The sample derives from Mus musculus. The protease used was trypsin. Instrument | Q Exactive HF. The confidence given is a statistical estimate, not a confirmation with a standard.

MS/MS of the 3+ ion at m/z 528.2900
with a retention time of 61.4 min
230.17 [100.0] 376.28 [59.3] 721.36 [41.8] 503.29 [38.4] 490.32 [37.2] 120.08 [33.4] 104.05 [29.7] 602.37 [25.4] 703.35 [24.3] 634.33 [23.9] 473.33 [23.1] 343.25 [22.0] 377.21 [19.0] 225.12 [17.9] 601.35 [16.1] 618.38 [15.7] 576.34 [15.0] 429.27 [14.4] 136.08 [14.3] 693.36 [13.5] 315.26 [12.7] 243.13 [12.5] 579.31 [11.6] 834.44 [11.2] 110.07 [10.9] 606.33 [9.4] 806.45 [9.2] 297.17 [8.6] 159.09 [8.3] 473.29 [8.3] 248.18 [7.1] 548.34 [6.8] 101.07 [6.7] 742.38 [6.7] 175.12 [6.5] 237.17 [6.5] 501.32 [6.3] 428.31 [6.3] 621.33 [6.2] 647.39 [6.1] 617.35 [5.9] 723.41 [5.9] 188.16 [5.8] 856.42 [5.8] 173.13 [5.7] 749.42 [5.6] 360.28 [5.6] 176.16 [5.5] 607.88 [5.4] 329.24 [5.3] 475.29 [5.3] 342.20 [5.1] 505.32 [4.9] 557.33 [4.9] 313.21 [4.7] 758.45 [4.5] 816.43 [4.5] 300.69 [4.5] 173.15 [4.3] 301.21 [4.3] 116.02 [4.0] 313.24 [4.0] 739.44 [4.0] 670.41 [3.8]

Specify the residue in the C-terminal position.
K = lysine.

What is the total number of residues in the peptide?
The peptide is 9 residues long.

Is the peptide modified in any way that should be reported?
Yes. On the peptide: a TMT 6/10/11-plex tag on the N-terminus, carbamidomethylation on C2 and a TMT 6/10/11-plex tag on K9.

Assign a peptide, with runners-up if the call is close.
[TMT6plex]-LC[Carbamidomethyl]MSLMQNK[TMT6plex] [99%]

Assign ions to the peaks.
y1+ 376.28, y2+ 490.32, y3+ 618.38, y4+ 749.42, b1+ 343.25, b2+ 503.29, b3+ 634.33, b4+ 721.36, b5+ 834.44, y2-NH3+ 473.29, y3-NH3+ 601.35, b4-H2O+ 703.35, b5-H2O+ 816.43, a1+ 315.26, a2+ 475.29, a3+ 606.33, a4+ 693.36, a5+ 806.45, imm. Q 101.07, imm. M 104.05, tag ion 230.17